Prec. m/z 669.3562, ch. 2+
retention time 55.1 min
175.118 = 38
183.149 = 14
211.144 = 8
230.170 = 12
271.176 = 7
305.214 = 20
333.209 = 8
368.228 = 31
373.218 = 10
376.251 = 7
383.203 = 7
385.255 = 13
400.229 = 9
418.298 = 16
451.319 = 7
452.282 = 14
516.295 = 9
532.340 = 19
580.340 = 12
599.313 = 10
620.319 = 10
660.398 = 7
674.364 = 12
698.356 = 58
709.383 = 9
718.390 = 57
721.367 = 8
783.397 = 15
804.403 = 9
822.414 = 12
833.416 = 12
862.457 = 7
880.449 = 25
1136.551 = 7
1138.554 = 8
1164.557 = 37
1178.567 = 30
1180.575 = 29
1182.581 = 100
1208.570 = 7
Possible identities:
  [TMTpro]-AEDTTMPIR (confident)
Molecular formula: C50[13C]7H97N13[15N]2O19S
Precursor mass error: -0.2 ppm
Explained intensity: 32%
Cleavages seen: 7 of 8
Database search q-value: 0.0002
Organism: Mus musculus
Precursor neutral mass: 1336.698 Da
Order not shown by the fragments: P7-I8
Fragment assignments: y6 (718.390); y1 (175.118); y3-NH3 (368.228); cleaved tag (305.214); y3 (385.255); y7 (833.416); b5 (822.414); b3 (620.319); y4 (516.295); b5-H2O (804.403); b4 (721.367); y2-NH3 (271.176); b1 (376.251)
Apparently also in the isolation window: [TMTpro]-FQEQEC[Carbamidomethyl]PPSPEPTR (3+, m/z 669.33): y3 (373.218); b2 (580.340); y5 (599.313); b3 (709.383); y7 (783.397); y8 (880.449)

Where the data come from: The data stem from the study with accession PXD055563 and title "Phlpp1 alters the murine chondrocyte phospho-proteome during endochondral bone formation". The specimen is from Mus musculus. Experimental condition: material: chondrocytes; extract: total protein (unenriched); fraction: 03. Enzyme used for proteolysis: trypsin. Instrument | Orbitrap Fusion Lumos.